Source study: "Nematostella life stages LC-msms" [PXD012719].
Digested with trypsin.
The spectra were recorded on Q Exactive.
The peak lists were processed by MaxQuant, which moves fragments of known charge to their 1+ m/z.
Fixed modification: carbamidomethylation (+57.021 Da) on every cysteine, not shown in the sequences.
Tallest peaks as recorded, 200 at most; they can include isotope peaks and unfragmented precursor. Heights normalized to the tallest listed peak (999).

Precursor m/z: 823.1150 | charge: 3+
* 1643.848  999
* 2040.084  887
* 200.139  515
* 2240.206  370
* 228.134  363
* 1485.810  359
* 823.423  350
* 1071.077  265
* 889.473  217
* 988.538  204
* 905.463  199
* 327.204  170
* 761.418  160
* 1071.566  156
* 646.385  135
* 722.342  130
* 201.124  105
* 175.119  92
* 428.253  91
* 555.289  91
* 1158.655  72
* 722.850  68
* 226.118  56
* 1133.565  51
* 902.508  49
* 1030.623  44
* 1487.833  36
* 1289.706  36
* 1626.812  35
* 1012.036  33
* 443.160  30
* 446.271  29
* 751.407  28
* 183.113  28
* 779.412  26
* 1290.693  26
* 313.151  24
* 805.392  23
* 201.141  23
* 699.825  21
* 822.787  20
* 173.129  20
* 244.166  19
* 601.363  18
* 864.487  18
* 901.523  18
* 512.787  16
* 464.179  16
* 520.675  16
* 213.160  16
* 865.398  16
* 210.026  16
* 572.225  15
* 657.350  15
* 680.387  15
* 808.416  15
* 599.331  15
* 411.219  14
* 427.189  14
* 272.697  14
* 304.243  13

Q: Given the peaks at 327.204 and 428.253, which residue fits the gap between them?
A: Peak-to-peak difference 101.049; matches threonine (T), residue mass 101.048.

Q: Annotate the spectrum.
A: internal VT-CO (173.13); y1 (175.12); internal VT-H2O (183.11); a2 (200.14); internal VT (201.12); a2 iso1 (201.14); internal IV (213.16); internal PQ (226.12); b2 (228.13); internal PQS (313.15); b3 (327.20); b4-NH3 (411.22); b4 (428.25); y4 (446.27); internal PQSNK (555.29); y6 (646.39); y7 (761.42); y16++ (864.49); y8 (889.47); y9 (988.54); y19-NH3++ (1012.04); y20++ (1071.08); y11 (1158.66); y12 (1289.71); y14 (1485.81); y19 (2040.08); y21 (2240.21)

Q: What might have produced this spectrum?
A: NIVTPQSNKPVMGIVQDSLTAVR (confident, 99%)

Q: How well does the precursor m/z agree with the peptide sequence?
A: The calculated m/z comes out at 823.1161, for an error of -1.3 ppm.

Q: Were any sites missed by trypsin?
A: No, none.

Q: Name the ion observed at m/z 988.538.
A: For m/z 988.538, the assignment is y9: the last 9 residues (VQDSLTAVR), charge 1+.